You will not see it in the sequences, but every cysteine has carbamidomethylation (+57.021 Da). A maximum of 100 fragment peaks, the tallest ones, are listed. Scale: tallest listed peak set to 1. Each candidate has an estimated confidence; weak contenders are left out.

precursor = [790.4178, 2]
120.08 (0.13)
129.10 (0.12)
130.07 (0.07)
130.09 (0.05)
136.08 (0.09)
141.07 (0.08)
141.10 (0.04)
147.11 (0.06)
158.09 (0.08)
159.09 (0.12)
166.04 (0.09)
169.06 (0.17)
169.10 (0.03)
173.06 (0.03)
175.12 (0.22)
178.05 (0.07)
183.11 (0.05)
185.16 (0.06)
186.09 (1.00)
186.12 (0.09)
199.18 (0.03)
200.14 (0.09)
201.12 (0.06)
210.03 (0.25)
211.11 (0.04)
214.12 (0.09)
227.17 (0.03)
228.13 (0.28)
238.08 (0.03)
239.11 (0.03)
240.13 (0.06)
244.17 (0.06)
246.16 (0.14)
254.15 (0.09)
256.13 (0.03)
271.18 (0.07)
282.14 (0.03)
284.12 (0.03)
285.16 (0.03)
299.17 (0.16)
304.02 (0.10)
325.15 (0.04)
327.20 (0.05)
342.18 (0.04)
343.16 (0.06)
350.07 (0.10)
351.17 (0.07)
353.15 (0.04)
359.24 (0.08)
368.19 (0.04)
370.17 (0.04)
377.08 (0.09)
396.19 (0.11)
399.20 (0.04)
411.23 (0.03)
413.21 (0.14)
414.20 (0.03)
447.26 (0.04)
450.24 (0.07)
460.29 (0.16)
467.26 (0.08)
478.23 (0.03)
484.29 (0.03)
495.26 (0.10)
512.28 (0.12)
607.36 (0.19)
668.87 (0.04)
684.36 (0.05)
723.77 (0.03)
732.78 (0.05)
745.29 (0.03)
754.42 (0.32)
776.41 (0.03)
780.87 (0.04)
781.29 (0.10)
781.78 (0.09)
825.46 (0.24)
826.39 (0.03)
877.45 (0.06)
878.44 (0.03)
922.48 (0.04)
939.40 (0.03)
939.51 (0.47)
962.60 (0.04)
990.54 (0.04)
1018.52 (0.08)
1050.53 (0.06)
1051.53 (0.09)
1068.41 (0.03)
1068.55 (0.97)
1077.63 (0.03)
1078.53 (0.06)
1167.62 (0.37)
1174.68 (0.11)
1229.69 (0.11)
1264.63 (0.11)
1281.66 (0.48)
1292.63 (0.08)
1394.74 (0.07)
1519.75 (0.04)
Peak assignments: y_1 175.12, y_2 246.16, y_3 359.24, y_4 460.29, y_5 607.36, y_6 754.42, y_7 825.46, y_8 939.51, y_9 1068.55, y_10 1167.62, y_11 1281.66, y_12 1394.74, b_2 186.09, b_3 299.17, b_4 413.21, b_5 512.28, y_8-NH3 922.48, y_9-H2O 1050.53, y_9-NH3 1051.53, y_11-NH3 1264.63, b_2-NH3 169.06, b_3-NH3 282.14, b_4-NH3 396.19, b_5-NH3 495.26, a_2 158.09, a_3 271.18, a_5 484.29, int(NV-CO) 186.12, int(NI-CO) 200.14, int(NV) 214.12, int(NI) 228.13, int(NVE-H2O) 325.15, int(INV) 327.20, int(NIN) 342.18, int(NVE) 343.16, int(VENA) 414.20, immonium F 120.08
Ranking: {"ANINVENAFFTLAR": "99%"}
PTMs: none
Elemental formula: C71H110N20O21
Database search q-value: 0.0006
Protein match: Ras-related protein Rab-8A (RAB8A, P61006)
Location: 154-167
Protein's organism: Homo sapiens
Neutral mass: 1578.821 Da
Stretches of unproven order: A1-N2

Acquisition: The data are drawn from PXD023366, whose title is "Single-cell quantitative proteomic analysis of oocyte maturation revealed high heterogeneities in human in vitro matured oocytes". The analysed material came from Homo sapiens. Single-cell label-free proteomics compared human oocytes at the germinal vesicle (immature) stage with metaphase II oocytes matured in vitro or in vivo, to describe protein changes during maturation and heterogeneity of in vitro matured oocytes. Several oocytes were often taken from the same donor. Experimental condition: material: oocyte (single cell); time: metaphase II; treatment: in vivo maturation. The proteins had been digested by trypsin. Spectra were recorded on Q Exactive HF using HCD fragmentation.